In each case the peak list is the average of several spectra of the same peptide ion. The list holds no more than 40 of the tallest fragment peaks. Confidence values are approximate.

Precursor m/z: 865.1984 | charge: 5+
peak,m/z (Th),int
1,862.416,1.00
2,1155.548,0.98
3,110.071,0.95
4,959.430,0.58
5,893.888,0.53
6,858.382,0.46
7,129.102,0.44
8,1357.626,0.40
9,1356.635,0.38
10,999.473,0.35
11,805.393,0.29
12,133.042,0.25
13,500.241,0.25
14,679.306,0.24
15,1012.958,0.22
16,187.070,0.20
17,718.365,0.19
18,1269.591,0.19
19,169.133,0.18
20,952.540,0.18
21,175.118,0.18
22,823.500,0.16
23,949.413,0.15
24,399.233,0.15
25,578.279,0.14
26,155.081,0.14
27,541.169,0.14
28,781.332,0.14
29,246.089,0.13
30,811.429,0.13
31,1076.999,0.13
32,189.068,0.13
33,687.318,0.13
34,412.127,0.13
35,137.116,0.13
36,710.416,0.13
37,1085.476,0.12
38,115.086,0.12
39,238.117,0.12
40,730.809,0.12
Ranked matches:
  EIRIPTLEEC[Carbamidomethyl]DVC[Carbamidomethyl]HGSGAKPGTQPQTCPTC[Carbamidomethyl]HGSGQVQMR | 90%
Theoretical neutral mass: 4320.9555 Da | Bond coverage: 16 of 38 | Protein: Chaperone protein DnaJ (dnaJ, P08622) | Stretches of unproven order: E1-R3, I4-T6, E9-D11, V12-A18, P20-Q23, P24-Q25, P28-C30, G34-M38
Interpreted peaks:
  175.118 y1
  718.365 y6
  805.393 y7
  862.416 y8
  999.473 y9
  500.241 y9^2
  679.306 y12^2
  730.809 y13^2
  781.332 y14^2
  893.888 y16^2
  1085.476 y20^2
  399.233 b3
  710.416 b6
  823.500 b7
  952.540 b8
  1356.635 b11
  1012.958 b18^2
  1076.999 b19^2
  155.081 int. PG
  110.071 imm. H
  133.042 imm. C(cam)
  1357.626 b11 13C

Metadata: Origin (species): Escherichia coli. MS/MS fragmentation: HCD.